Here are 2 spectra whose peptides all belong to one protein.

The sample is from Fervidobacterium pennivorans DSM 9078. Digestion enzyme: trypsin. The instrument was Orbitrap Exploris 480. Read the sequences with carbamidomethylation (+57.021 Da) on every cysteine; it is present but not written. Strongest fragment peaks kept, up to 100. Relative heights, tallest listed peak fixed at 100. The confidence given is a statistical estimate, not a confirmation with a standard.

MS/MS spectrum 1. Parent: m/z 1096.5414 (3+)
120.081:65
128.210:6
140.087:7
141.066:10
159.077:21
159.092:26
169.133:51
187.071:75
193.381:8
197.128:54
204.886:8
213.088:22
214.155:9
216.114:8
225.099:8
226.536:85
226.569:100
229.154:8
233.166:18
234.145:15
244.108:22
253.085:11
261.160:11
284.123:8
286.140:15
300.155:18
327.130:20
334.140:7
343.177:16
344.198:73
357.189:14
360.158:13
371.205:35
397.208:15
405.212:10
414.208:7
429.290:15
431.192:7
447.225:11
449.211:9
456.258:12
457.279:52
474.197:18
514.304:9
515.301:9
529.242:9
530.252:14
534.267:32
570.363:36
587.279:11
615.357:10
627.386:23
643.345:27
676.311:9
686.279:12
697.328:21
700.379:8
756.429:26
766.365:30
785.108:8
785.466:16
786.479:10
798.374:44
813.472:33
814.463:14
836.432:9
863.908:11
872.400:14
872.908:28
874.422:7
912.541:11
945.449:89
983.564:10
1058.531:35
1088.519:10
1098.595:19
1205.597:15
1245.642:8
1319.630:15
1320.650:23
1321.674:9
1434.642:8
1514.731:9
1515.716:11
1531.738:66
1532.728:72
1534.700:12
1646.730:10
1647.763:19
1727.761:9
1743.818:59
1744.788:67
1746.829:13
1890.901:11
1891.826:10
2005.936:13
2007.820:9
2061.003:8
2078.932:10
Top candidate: GELPVFILGWVADFPDPDNFIFTYYHSK
Certainty: 99%
Peak labels: 945.45 = y7, 187.07 = b2, 344.20 = internal PVF, 1531.74 = y12, 120.08 = Imm-F, 1743.82 = y14, 457.28 = internal LPVF, 798.37 = y6, 570.36 = internal PVFIL, 1058.53 = y8, 371.21 = y3, 534.27 = y4, 766.37 = y12++, 872.91 = y14++ 13C, 643.35 = b6, 159.09 = Imm-W, 756.43 = b7, 627.39 = internal PVFILG, 697.33 = y5, 159.08 = a2, 327.13 = internal PDN, 300.16 = b3, 474.20 = internal PDNF, 343.18 = internal GWV, 1319.63 = y10, 397.21 = b4, 1205.60 = y9, 286.14 = internal VAD, 234.15 = y2, 357.19 = internal LGW, 872.40 = y14++, 360.16 = internal DFP, 686.28 = internal PDPDNF, 456.26 = internal LGWV, 1890.90 = y15, 587.28 = internal PDNFI, 1646.73 = y13, 1088.52 = y18++, 334.14 = internal ADF, 431.19 = internal ADFP

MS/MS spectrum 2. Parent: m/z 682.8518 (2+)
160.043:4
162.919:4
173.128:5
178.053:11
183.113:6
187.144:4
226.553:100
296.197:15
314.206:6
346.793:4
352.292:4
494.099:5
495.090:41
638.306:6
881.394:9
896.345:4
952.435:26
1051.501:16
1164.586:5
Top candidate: VTLVANENYWR
Certainty: 99%
Peak labels: 952.44 = y7, 1051.50 = y8, 296.20 = b3-H2O, 881.39 = y6, 638.31 = y4, 183.11 = b2-H2O, 314.21 = b3, 1164.59 = y9, 173.13 = a2

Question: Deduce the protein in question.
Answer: ABC-type dipeptide transport system, periplasmic component (Ferpe_0761, H9UBI5).

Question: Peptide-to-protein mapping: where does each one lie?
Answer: VTLVANENYWR (269-279), GELPVFILGWVADFPDPDNFIFTYYHSK (491-518).

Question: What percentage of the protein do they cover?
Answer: Coverage 6% (39/615 residues).